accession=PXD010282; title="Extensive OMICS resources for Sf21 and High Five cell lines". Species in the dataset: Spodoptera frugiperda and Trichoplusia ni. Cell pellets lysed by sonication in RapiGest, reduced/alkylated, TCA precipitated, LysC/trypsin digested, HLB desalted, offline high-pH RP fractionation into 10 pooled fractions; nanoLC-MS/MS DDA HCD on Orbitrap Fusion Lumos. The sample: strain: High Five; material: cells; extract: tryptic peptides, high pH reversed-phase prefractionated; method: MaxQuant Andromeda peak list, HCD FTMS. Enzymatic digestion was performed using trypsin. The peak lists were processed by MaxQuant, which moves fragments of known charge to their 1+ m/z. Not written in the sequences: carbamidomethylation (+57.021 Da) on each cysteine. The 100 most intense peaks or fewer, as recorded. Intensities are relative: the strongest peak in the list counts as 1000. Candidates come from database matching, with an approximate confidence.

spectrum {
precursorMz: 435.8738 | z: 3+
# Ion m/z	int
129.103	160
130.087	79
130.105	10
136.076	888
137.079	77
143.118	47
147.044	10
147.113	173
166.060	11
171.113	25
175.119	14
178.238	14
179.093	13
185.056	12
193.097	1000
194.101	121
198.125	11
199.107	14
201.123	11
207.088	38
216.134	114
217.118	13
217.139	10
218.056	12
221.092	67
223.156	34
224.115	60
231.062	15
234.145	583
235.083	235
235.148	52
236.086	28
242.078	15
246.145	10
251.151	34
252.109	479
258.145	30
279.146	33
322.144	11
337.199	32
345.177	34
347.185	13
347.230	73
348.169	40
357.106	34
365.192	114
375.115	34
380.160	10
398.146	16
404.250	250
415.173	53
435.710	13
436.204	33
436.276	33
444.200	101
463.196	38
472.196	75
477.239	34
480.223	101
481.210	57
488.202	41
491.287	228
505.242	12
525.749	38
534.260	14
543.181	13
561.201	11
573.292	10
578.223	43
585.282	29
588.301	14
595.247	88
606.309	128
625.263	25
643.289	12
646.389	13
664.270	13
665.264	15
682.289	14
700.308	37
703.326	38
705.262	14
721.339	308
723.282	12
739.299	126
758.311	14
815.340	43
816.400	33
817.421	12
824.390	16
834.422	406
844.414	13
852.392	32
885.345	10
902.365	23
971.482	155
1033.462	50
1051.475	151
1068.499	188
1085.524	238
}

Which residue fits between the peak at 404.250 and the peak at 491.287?
That is a gap of 87.037, so it matches serine (S) (residue mass 87.032).

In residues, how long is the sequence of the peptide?
Number of residues: 12.

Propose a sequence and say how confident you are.
GYNHIDDSGISK
Confidence: near certain, 99%

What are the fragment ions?
y1 +K = 147.113; y2 +S = 234.145; y3 +I = 347.230; y4 +G = 404.250; y5 +S = 491.287; y5 2+ = 246.145; y6 +D = 606.309; y7 +D = 721.339; y8 +I = 834.422; y9 +H = 971.482; y10 +N = 1085.524; b2 +GY = 221.092; b4 +NH = 472.196; b5 +I = 585.282; b6 +D = 700.308; b7 +D = 815.340; b8 +S = 902.365; y1-H2O = 129.103; y1-NH3 = 130.087; y2-H2O = 216.134; y2-NH3 = 217.118; y6-H2O = 588.301; y7-H2O = 703.326; y9-H2O 2+ = 477.239; y10-NH3 = 1068.499; y10-H2O 2+ = 534.260; b8-NH3 = 885.345; a2 = 193.097; a4 = 444.200; internal GI-CO = 143.118; internal GI = 171.113; internal IS = 201.123; internal HI-CO = 223.156; internal NH-CO = 224.115; internal DD = 231.062; internal HI = 251.151; internal NH = 252.109; internal SGI = 258.145; internal SGIS = 345.177; internal NHI = 365.192; internal DDSG = 375.115; internal YNH = 415.173; internal NHID = 480.223; immonium Y = 136.076; y1-H2O M+1 = 130.105; immonium Y M+1 = 137.079; a2 M+1 = 194.101; y2-H2O M+1 = 217.139; y2 M+1 = 235.148

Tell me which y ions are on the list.
y1, y2, y3, y4, y5, y6, y7, y8, y9 and y10.

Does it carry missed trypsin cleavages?
Missed sites: 0.

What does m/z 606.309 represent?
Peak m/z 606.309 -> y6: the last 6 residues (DSGISK), charge 1+.